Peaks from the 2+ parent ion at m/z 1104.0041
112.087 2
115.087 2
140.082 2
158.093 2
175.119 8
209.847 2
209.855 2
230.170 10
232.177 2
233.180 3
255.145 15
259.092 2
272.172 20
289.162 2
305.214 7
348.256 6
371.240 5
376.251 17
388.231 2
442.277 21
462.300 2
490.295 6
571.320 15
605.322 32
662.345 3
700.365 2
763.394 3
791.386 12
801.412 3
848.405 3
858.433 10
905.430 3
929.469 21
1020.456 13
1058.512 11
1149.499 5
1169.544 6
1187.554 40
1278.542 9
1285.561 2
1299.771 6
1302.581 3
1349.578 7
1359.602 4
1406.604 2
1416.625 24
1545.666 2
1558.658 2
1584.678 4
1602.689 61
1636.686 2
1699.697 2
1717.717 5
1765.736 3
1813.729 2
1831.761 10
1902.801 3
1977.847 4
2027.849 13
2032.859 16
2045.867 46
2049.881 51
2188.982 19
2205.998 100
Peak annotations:
- immonium R-NH3, 112.087
- y1-NH3, 158.093
- y1, 175.119
- y2-NH3, 255.145
- internal EE, 259.092
- y2, 272.172
- intact tag, 305.214
- a1, 348.256
- y3, 371.240
- b1, 376.251
- y4, 442.277
- a2, 462.300
- b2, 490.295
- y5, 571.320
- b3, 605.322
- b4, 662.345
- y6, 700.365
- a5, 763.394
- b5, 791.386
- y7, 801.412
- b6, 848.405
- y8, 858.433
- b7, 905.430
- y9, 929.469
- b8, 1020.456
- y10, 1058.512
- b9, 1149.499
- y11-H2O, 1169.544
- y11, 1187.554
- b10, 1278.542
- y12-NH3, 1285.561
- y12, 1302.581
- b11, 1349.578
- y13, 1359.602
- b12, 1406.604
- y14, 1416.625
- y15, 1545.666
- y16-H2O, 1584.678
- y16, 1602.689
- b14, 1636.686
- y17-H2O, 1699.697
- y17, 1717.717
- b15, 1765.736
- y18, 1831.761
Top hit: (tmtpro)-ANDGEGGDEEAGTEEAVPR (prob. 99%)
Modified residues: a TMTpro tag on the N-terminus; Elemental formula: C82[13C]7H140N24[15N]2O39; Precursor error: -0.5 ppm; Intensity explained: 60%; Bond coverage: 18 of 18; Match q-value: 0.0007; Measured neutral mass: 2205.994 Da; Order not fixed by the main ion series: none

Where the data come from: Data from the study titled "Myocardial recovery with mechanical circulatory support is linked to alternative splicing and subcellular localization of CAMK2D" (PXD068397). Species of origin: Homo sapiens. Peptides were produced with trypsin as the protease. The instrument was Q Exactive HF-X. Multiply charged fragments may be listed at their singly charged m/z, since the data were charge-deconvoluted.